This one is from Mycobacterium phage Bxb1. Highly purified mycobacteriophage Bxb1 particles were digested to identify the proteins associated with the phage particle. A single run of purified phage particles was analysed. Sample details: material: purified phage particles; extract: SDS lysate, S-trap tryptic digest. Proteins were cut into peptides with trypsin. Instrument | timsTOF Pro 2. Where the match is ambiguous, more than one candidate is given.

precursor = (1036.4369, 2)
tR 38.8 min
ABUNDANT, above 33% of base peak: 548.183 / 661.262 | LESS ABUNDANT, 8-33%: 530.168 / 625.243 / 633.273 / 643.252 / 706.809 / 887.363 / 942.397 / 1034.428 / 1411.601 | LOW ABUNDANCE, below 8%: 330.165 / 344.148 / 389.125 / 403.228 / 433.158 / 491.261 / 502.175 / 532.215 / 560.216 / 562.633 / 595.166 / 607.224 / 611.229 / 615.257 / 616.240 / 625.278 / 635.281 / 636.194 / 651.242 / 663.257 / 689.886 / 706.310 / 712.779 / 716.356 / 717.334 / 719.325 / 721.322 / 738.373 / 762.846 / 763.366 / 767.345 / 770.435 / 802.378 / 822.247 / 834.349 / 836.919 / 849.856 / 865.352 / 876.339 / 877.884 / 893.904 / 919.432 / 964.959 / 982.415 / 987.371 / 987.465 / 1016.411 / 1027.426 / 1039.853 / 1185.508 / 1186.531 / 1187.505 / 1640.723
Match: TSEDDLPEFGFDGGDSEVR
How sure: secure
PTMs: none
Chemical formula: C87H126N22O37
Calculated mass: 2070.8654 Da
Explained intensity: 60%
Backbone bonds with an ion: 10 of 18
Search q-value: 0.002
Protein match: Major tail protein (19, Q9B0A2)
Measured neutral mass: 2070.859 Da
Cleavage: one end was not made by the enzyme
Assignments: 661.262 is b6; 548.183 is b5; 643.252 is b6-H2O; 1411.601 is y13; 1034.428 is b9; 530.168 is b5-H2O; 887.363 is b8; 633.273 is a6; 942.397 is y17(2+); 1027.426 is precursor-H2O(2+); 1185.508 is y11; 719.325 is y7; 433.158 is b4; 834.349 is y8; 706.310 is y13(2+); 1016.411 is b9-H2O; 403.228 is y3; 762.846 is y14(2+); 877.884 is y16(2+)